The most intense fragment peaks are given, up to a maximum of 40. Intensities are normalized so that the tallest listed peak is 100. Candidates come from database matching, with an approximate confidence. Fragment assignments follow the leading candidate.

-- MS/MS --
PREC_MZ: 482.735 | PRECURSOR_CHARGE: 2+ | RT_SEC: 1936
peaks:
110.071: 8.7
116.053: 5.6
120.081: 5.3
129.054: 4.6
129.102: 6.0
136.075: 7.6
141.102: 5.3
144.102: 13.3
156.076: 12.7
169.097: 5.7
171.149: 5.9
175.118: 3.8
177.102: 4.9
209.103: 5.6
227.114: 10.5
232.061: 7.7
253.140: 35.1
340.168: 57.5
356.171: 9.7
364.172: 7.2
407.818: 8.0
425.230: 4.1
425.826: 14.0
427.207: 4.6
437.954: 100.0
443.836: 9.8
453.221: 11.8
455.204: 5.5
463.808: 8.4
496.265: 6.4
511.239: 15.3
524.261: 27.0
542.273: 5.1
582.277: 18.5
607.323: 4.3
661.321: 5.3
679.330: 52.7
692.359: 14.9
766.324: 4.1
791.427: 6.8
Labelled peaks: 156.08 y1 +H, 227.11 y2 +A, 364.17 y3 +H, 511.24 y4 +F, 582.28 y5 +A, 679.33 y6 +P, 340.17 y6++, 209.10 y2-H2O, 356.17 int(AFH), 427.21 int(AFHA), 453.22 int(PAFH), 524.26 int(PAFHA), 110.07 imm(H), 120.08 imm(F)
Top hit: GDLPAFHAH, probability 0.99
Molecular formula: C44H61N13O12
Bond coverage: 6 of 8
Organism: Homo sapiens
Neutral mass: 963.455 Da
Order not shown by the fragments: G1-L3

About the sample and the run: The sample was obtained from Homo sapiens. The peptide ions were fragmented by HCD.